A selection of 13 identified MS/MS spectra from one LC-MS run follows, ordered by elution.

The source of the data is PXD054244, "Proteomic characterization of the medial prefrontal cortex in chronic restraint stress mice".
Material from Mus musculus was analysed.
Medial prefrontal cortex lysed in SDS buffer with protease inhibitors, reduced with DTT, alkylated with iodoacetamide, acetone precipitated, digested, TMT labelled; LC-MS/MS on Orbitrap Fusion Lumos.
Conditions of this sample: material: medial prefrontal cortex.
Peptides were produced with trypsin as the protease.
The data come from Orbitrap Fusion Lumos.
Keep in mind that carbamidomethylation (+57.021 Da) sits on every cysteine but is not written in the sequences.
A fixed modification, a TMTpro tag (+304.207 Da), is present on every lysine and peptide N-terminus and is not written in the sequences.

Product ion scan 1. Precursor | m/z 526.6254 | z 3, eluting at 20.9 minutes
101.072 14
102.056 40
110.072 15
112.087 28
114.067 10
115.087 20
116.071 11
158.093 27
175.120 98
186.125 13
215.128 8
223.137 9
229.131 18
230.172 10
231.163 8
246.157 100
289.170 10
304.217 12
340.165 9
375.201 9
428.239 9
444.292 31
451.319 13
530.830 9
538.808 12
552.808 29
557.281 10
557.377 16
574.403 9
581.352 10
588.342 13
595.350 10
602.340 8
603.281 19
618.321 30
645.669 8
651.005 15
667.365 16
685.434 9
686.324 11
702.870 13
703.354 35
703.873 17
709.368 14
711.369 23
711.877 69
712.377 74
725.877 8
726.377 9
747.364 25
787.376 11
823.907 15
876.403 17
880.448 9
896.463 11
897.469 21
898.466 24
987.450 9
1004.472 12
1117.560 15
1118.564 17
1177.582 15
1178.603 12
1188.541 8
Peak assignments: y1 +R 175.120 | y2 +A 246.157 | y3 +E 375.201 | y6 +GSV 618.321 | y7 +E 747.364 | y8 +E 876.403 | y9 +Q 1004.472 | y10 +L 1117.560 | b1++ +R 231.163 | b2 +L 574.403 | b7++ 552.808 | b8++ +V 602.340 | y1-NH3 158.093 | y2-NH3 229.131 | y9-NH3 987.450 | b2-NH3 557.377 | b3-NH3 685.434 | immonium Q 101.072 | immonium E 102.056 | immonium R-NH3 112.087 | y10 13C 1118.564
Sequence: RLQEEGSVEAR (prob. 99%)

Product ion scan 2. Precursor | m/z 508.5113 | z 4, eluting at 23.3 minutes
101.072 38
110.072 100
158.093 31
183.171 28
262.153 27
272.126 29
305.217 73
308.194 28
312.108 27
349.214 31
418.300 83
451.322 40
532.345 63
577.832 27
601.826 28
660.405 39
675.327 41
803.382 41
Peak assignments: y2 +SR 262.153 | y5 +HFE 675.327 | y6 +Q 803.382 | b1 +L 418.300 | b2 +N 532.345 | b3 +Q 660.405 | y1-NH3 158.093 | immonium Q 101.072 | immonium H 110.072 | intact tag 305.217
Sequence: LNQVCATHQHFESR (prob. 90%)

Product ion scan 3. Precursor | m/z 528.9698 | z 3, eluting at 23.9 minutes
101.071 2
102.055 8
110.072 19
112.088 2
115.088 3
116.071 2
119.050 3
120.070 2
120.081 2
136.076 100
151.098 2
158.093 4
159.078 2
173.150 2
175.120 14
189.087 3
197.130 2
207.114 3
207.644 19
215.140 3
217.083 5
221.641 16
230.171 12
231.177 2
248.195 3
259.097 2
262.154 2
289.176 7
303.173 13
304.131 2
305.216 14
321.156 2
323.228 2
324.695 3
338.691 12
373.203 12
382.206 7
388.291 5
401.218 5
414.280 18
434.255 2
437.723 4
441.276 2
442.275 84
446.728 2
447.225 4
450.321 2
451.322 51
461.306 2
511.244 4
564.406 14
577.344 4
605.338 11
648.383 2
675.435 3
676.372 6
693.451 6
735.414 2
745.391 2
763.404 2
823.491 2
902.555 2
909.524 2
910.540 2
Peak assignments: y1 +K 451.322 | y2 +I 564.406 | y3 +E 693.451 | y5 +SE 909.524 | b1 +H 442.275 | b1++ 221.641 | b2 +Y 605.338 | b2++ 303.173 | b3 +A 676.372 | b3++ 338.691 | b4 +S 763.404 | b4++ 382.206 | b5++ +E 446.728 | b6++ +E 511.244 | y3-H2O 675.435 | b4-H2O 745.391 | b4-H2O++ 373.203 | b5-H2O++ 437.723 | a1 414.280 | a2 577.344 | a3 648.383 | a4 735.414 | int AS 159.078 | int SE-CO 189.087 | int SE 217.083 | immonium E 102.055 | immonium H 110.072 | immonium Y 136.076 | intact tag 305.216
Sequence: HYASEEIK (prob. 99%)

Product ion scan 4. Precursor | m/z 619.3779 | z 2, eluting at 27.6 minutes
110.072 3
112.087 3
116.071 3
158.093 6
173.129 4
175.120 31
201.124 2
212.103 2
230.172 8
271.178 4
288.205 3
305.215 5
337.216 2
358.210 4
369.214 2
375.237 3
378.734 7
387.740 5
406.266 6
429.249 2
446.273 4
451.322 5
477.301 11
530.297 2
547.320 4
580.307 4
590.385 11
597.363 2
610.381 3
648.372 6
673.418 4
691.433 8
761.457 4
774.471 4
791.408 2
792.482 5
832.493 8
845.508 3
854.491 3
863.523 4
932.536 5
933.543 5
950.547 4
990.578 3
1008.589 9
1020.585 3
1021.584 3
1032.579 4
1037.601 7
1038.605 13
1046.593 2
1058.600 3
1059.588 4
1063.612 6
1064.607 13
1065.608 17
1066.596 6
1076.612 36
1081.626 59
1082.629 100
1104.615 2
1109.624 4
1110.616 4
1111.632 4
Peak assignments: y1 +R 175.120 | y2 +I 288.205 | y3 +S 375.237 | y4 +A 446.273 | y5 +T 547.320 | y6 +T 648.372 | y7 +I 761.457 | y8 +A 832.493 | b1 +T 406.266 | b2 +A 477.301 | b3 +I 590.385 | b4 +T 691.433 | b5 +T 792.482 | b6 +A 863.523 | b7 +S 950.547 | y1-NH3 158.093 | y2-NH3 271.178 | y3-NH3 358.210 | y4-NH3 429.249 | y5-NH3 530.297 | b4-H2O 673.418 | b5-H2O 774.471 | b6-H2O 845.508 | b7-H2O 932.536 | p-H2O++ 610.381 | immonium R-NH3 112.087 | intact tag 305.215 | b7-H2O 13C 933.543
Sequence: TAITTASIR (prob. 99%)

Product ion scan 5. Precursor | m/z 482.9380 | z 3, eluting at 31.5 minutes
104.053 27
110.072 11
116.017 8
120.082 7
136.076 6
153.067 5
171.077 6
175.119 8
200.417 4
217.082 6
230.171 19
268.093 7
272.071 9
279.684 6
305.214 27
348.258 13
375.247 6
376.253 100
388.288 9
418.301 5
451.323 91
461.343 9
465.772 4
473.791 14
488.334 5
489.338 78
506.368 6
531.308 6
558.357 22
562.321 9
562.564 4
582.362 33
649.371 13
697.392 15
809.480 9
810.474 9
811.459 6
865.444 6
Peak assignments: y1 +K 451.323 | y2 +M 582.362 | y3 +D 697.392 | b1 +A 376.253 | b2 +L 489.338 | b3 +C 649.371 | b5 +TD 865.444 | a1 348.258 | a2 461.343 | int TD 217.082 | immonium M 104.053 | intact tag 305.214
Sequence: ALCTDMK (prob. 99%)

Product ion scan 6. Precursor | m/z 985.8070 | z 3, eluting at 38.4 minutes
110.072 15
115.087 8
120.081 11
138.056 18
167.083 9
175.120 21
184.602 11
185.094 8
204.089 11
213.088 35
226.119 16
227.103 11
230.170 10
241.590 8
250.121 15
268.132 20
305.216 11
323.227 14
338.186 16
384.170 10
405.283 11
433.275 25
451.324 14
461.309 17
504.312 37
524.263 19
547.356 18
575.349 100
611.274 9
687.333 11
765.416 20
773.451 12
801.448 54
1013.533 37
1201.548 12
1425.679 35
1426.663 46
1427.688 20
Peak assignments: y1 +R 175.120 | y2 +Y 338.186 | y3 +W 524.263 | y4 +Y 687.333 | y10 1425.679 | b1 +Q 433.275 | b2 +A 504.312 | b3 +A 575.349 | b5 +PE 801.448 | b7 +PD 1013.533 | a1 405.283 | a3 547.356 | a5 773.451 | int PS-H2O 167.083 | int PS 185.094 | int PD 213.088 | int PQ 226.119 | int PE 227.103 | intact tag 305.216
Sequence: QAAPEPDPSTMTPQEQQQYWYR (prob. 90%)

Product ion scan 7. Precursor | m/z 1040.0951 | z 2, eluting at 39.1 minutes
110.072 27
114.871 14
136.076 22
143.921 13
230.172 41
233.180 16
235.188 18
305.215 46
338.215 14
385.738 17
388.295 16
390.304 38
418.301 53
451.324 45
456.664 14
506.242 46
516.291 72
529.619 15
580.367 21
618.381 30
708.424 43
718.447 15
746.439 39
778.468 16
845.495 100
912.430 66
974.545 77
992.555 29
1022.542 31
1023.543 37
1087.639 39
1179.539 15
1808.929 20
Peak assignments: y1 +K 451.324 | y2 +E 580.367 | y3 +Q 708.424 | y5 +FH 992.555 | b1 +I 418.301 | b3 +AE 618.381 | b4 +Q 746.439 | b6 +VE 974.545 | b7 +I 1087.639 | a1 390.304 | a4 718.447 | immonium H 110.072 | intact tag 305.215
Sequence: IAEQVEIFHQEK (prob. 99%)

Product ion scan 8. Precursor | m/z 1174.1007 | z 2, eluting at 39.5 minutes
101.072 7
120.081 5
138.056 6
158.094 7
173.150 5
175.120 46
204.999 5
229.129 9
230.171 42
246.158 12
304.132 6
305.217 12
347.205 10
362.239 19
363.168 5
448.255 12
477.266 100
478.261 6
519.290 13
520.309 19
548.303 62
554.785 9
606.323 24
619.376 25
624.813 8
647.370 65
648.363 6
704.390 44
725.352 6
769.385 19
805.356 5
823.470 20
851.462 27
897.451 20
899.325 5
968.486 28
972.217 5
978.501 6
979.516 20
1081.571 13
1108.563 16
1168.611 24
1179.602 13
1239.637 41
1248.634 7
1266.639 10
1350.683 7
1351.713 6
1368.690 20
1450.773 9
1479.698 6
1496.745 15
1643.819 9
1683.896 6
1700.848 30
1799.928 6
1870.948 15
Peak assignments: y1 +R 175.120 | y2 +A 246.158 | y3 +T 347.205 | y4 +T 448.255 | y5 +A 519.290 | y6 +S 606.323 | y7 +Y 769.385 | y8 +Q 897.451 | y9 +A 968.486 | y10 +L 1081.571 | y11 +S 1168.611 | y12 +A 1239.637 | y13 +E 1368.690 | y14 +Q 1496.745 | y15 +F 1643.819 | y16 +G 1700.848 | y17 +V 1799.928 | y18 +A 1870.948 | b1 +G 362.239 | b2 +D 477.266 | b3 +A 548.303 | b4 +V 647.370 | b5 +G 704.390 | b6 +F 851.462 | b7 +Q 979.516 | b8 +E 1108.563 | b9 +A 1179.602 | b10 +S 1266.639 | b12 +LA 1450.773 | y1-NH3 158.094 | y2-NH3 229.129 | y13-H2O 1350.683 | y14-NH3 1479.698 | b10-H2O 1248.634 | a3 520.309 | a4 619.376 | a6 823.470 | int AQY 363.168 | immonium Q 101.072 | immonium F 120.081 | intact tag 305.217
Sequence: GDAVGFQEASLAQYSATTAR (prob. 99%)

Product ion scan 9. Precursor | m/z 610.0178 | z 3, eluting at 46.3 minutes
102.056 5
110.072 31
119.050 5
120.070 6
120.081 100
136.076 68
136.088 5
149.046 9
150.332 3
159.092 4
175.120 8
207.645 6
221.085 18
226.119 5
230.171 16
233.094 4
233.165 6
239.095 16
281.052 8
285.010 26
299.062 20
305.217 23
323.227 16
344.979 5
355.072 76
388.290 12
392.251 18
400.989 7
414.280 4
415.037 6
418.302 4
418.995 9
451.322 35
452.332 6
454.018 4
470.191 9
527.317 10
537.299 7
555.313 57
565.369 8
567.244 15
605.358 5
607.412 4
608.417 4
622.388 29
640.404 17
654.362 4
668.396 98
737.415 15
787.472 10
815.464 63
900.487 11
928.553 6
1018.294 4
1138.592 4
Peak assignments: y1 +K 451.322 | y2 +N 565.369 | y3 +G 622.388 | y4 +D 737.415 | y5 +Y 900.487 | b1 +S 392.251 | b2 +Y 555.313 | b3 +I 668.396 | b4 +F 815.464 | b5 +I 928.553 | y3-NH3 605.358 | b2-H2O 537.299 | a2 527.317 | a3 640.404 | a4 787.472 | immonium F 120.081 | immonium Y 136.076 | intact tag 305.217
Sequence: SYIFIYDGNK (prob. 90%)

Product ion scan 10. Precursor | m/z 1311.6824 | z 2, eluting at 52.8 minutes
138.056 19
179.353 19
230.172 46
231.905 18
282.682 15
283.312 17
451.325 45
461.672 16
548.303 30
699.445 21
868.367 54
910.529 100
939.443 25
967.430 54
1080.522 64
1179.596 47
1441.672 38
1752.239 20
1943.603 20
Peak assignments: y1 +K 451.325 | y3 +TF 699.445 | y5 +PN 910.529 | b3 +GAD 548.303 | b5 +CC 868.367 | b6 +V 967.430 | b7 +L 1080.522 | b8 +V 1179.596 | b10 +FD 1441.672 | a6 939.443
Sequence: GADCCVLVFDVTAPNTFK (prob. 99%)

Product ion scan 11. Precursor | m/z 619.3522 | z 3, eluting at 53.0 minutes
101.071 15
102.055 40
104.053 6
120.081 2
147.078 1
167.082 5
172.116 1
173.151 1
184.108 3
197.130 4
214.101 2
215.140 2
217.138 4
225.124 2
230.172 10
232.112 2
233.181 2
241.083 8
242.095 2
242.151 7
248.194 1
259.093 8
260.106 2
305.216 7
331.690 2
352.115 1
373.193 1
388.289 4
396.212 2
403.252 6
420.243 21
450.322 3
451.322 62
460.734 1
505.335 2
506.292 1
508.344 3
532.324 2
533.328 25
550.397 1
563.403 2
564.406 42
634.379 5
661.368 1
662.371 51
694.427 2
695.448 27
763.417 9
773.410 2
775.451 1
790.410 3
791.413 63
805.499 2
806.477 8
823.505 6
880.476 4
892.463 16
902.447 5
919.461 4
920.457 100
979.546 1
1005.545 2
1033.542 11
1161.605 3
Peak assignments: y1 +K 451.322 | y2 +L 564.406 | y3 +M 695.448 | y4 +Q 823.505 | b1 +D 420.243 | b2 +L 533.328 | b3 +E 662.371 | b4 +E 791.413 | b5 +E 920.457 | b6 +I 1033.542 | b7 +Q 1161.605 | y4-H2O 805.499 | y4-NH3 806.477 | b4-H2O 773.410 | b5-H2O 902.447 | a2 505.335 | a3 634.379 | a4 763.417 | a5 892.463 | a6 1005.545 | int QM-CO 232.112 | int EE-H2O 241.083 | int IQ 242.151 | int EE 259.093 | int QM 260.106 | int IQM 373.193 | immonium Q 101.071 | immonium E 102.055 | immonium M 104.053 | intact tag 305.216
Sequence: DLEEEIQMLK (prob. 99%)

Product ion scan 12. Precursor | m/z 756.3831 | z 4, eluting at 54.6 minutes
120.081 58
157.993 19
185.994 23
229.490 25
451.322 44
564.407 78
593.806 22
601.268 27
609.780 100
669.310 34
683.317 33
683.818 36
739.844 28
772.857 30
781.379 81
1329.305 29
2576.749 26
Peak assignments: y1 +K 451.322 | y2 +I 564.407 | b8++ 609.780 | b9++ +F 683.317 | b8-NH3++ 601.268 | b11-H2O++ 781.379 | immonium F 120.081 | b9++ 13C 683.818
Sequence: GFHDNNNDFLTMAECQFIIK (prob. 90%)

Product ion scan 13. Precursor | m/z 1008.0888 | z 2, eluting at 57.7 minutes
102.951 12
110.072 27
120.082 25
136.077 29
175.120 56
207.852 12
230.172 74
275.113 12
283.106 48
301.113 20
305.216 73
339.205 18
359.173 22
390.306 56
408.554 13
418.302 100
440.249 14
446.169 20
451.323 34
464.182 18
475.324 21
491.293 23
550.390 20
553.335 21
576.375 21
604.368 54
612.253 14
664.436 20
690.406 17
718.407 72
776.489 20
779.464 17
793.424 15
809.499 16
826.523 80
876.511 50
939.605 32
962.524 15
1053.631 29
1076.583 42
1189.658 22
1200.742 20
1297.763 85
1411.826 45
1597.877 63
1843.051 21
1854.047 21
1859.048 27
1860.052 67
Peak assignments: y1 +R 175.120 | y7 826.523 | y8 +L 939.605 | y9 +N 1053.631 | y11 +PF 1297.763 | y12 +N 1411.826 | y14 +GE 1597.877 | b1 +I 418.302 | b2 +G 475.324 | b3 +E 604.368 | b4 +N 718.407 | b6 +PF 962.524 | b7 +N 1076.583 | b8 +L 1189.658 | y7-NH3 809.499 | a1 390.306 | a3 576.375 | int GEN-H2O 283.106 | int GEN 301.113 | int PLQ 339.205 | int NPF 359.173 | int PLQT 440.249 | int PLQTL 553.335 | immonium F 120.082 | intact tag 305.216
Sequence: IGENPFNLPLQTLVR (prob. 99%)